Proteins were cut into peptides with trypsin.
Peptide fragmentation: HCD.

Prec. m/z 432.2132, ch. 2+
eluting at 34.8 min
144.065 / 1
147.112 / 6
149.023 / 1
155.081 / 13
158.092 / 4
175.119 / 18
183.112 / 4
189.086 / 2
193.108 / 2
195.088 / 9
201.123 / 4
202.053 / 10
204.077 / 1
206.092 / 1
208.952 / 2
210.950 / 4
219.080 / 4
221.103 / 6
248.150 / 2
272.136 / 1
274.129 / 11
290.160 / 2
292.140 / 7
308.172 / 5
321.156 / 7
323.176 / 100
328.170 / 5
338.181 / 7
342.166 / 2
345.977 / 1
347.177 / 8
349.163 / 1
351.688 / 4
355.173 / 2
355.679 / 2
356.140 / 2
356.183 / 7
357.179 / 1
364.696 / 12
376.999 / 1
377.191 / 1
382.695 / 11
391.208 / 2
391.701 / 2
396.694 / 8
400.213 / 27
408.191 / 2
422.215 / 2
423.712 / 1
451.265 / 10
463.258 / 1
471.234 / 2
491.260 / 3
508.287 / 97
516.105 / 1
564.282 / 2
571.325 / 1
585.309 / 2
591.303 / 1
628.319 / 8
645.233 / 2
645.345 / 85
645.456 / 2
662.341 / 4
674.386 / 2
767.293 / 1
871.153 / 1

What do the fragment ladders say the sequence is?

The precursor sits at m/z 432.2132 with charge 2+, so the neutral mass is 862.412 Da.

y ions: C-terminus first, starting mass water plus a proton (19.018):
y1 175.119: +156.101 = R
y2 338.181: +163.062 = Y
y3 451.265: +113.084 = L/I
y4 508.287: +57.022 = G
y5 645.345: +137.058 = H
Beyond the last y ion, up to the whole peptide (MH+): 218.07 = a gap that may be A + M(+15.99), or M + S (this step gives no order)

Series: b; read from: N-terminus; start: a proton (1.007):
b2 219.080: +218.073 = a gap that may be A + M(+15.99), or M + S (this step gives no order)
b3 356.140: +137.060 = H

So far the sequence reads <218.073>HGLYR, with masses in place of the unread parts. L is written for L/I.

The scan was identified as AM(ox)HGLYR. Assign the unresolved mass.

The gap of 218.073 is AM(ox), calculated 218.073.
Whole peptide: calculated 862.412 Da, measured 862.412.

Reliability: firm, 99%
Annotated peaks: y5++ (323.176); y4 (508.287); y5 (645.345); parent-CH4SO++ (400.213); y1 (175.119); b2-CH4SO (155.081); y6-CH4SO++ (364.696); y3 (451.265); int. HG (195.088); y6++ (396.694); y5-NH3 (628.319); b3-CH4SO (292.140); y2 (338.181); y2-NH3 (321.156); int. HGL (308.172); b2 (219.080); y1-NH3 (158.092); y4-NH3 (491.260); int. HGLY (471.234); b3 (356.140); b4-CH4SO (349.163)